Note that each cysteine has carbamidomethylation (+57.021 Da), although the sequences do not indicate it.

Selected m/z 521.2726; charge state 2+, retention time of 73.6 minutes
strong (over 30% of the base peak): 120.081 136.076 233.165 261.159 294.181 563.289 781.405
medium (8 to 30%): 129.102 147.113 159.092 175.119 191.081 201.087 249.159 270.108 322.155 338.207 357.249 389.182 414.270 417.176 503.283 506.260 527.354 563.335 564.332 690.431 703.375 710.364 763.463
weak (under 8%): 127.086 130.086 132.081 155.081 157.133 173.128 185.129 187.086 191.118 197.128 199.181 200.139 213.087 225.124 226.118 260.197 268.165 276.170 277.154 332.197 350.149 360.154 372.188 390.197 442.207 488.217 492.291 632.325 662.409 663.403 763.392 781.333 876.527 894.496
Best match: FLAFGPDFK
ID confidence: 0.99
Modified residues: none
Calculated monoisotopic mass: 1040.5331 Da
Error: -2.4 ppm
Share of listed intensity explained: 42%
From protein: Glycerophosphocholine cholinephosphodiesterase ENPP6 (ENPP6, Q6UWR7)
Protein positions: 367-375
Protein's organism: Homo sapiens
Measured neutral mass: 1040.531 Da
Annotation: y1 (147.113), y2 (294.181), y4 (506.260), y5 (563.289), b2 (261.159), b3 (332.197), y1-H2O (129.102), y1-NH3 (130.086), y2-H2O (276.170), y2-NH3 (277.154), a2 (233.165), internal GPD (270.108), internal PDF (360.154), internal FGPD (417.176), imm F (120.081)

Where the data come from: Species of origin: Homo sapiens. The sample: clinical group: histologically normal; time: adult; material: frontal cortex; extract: basic reversed-phase peptide fractionation; method: basic reversed-phase fractionation, LTQ Orbitrap Elite; fraction: 23. The spectra were recorded with HCD fragmentation.